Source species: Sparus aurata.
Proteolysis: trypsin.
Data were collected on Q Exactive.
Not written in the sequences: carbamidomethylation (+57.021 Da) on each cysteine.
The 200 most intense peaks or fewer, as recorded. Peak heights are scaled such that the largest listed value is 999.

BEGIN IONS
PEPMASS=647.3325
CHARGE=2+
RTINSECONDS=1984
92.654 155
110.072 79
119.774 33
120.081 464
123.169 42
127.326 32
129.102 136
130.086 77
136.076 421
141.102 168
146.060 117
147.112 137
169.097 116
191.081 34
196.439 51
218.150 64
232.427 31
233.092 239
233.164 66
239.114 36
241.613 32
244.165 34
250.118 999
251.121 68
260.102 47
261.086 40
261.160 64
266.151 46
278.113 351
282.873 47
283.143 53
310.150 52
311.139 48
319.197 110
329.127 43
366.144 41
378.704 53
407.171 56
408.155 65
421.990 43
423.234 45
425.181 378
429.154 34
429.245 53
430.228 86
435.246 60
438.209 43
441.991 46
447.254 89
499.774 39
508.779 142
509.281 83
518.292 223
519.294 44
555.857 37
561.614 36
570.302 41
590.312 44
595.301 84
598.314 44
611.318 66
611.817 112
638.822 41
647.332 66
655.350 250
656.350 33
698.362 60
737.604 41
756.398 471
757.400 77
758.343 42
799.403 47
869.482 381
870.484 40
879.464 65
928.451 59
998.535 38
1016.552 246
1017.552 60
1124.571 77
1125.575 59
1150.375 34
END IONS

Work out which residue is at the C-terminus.
K, lysine.

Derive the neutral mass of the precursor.
It is 1292.650 Da, since (m/z − 1.00728) × 2 gives that value.

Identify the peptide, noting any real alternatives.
{"NYFLTHAQTAK": "99%"}

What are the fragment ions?
110.07 imm H, 120.08 imm F, 129.10 y1-H2O, 130.09 y1-NH3, 136.08 imm Y, 147.11 y1, 218.15 y2, 233.16 FL-CO internal, 239.11 TH internal, 250.12 a2, 251.12 a2 isotope, 260.10 b2-H2O, 261.09 b2-NH3, 261.16 FL internal, 278.11 b2, 283.14 YF-CO internal, 310.15 THA internal, 311.14 YF internal, 319.20 y3, 378.70 y7++, 407.17 b3-H2O, 408.16 b3-NH3, 423.23 LTHA internal, 425.18 b3, 429.25 y4-H2O, 430.23 y4-NH3, 435.25 y8++, 438.21 THAQ internal, 447.25 y4, 499.77 y9-H2O++, 508.78 y9++, 509.28 y9++ isotope, 518.29 y5, 519.29 y5 isotope, 590.31 y10++, 638.82 precursor-NH3++, 647.33 precursor++, 655.35 y6, 656.35 y6 isotope, 756.40 y7, 757.40 y7 isotope, 869.48 y8, 870.48 y8 isotope, 998.54 y9-H2O, 1016.55 y9, 1017.55 y9 isotope

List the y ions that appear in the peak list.
y1, y2, y3, y4, y5, y6, y7, y8, y9 and y10.

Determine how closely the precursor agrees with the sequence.
Taking 647.3329 as the calculated m/z, the error equals -0.7 ppm.

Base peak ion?
The ion a2 accounts for m/z 250.118: the first 2 residues (NY), charge 1+, minus CO.

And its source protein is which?
calpain-2 (LOC115583005, A0A671UTC0), residues 449 to 459; it is shared, with other genes numbering 2.